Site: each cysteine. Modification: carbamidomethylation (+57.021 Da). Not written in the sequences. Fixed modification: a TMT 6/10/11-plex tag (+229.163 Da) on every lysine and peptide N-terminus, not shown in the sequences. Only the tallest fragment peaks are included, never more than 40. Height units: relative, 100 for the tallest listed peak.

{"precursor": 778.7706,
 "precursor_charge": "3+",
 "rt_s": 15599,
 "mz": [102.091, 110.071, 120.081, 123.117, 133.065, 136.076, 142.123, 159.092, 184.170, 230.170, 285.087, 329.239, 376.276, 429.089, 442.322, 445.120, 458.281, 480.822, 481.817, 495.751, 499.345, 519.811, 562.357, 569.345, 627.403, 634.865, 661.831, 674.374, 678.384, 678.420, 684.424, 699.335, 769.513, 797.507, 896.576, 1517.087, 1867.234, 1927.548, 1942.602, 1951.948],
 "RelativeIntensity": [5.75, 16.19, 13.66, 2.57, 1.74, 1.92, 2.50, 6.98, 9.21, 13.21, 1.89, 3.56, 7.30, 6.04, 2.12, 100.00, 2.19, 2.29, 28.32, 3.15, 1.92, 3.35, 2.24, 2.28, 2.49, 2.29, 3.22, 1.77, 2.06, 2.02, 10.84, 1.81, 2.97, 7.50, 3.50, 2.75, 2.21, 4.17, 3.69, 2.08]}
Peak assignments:
mz,ion
376.28,y1
562.36,y2
329.24,b1
442.32,b2
499.35,b3
627.40,b4
684.42,b5
797.51,b6
896.58,b7
769.51,a6
120.08,Imm-F
159.09,Imm-W
230.17,intact tag
Putative peptide: VIGQGLVWDFVQSNWK
Match confidence: 0.99
Modifications: only the fixed ones; Chemical formula: C105[13C]8H170N24[15N]2O27; Calculated mass: 2333.2938 Da; Mass error: -1.6 ppm; Bonds covered: 9 of 15; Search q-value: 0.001; Species: Homo sapiens

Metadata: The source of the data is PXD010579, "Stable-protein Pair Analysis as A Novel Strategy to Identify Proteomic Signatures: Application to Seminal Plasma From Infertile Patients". The material is from Homo sapiens. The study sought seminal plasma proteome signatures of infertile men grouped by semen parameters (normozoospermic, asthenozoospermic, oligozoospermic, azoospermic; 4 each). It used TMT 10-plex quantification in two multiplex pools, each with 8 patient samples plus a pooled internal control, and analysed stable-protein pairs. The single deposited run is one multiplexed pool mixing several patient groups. Recorded for this sample: material: seminal plasma. The proteins were cleaved with trypsin. The measurements used LTQ Orbitrap Velos as the mass spectrometer and HCD for fragmentation.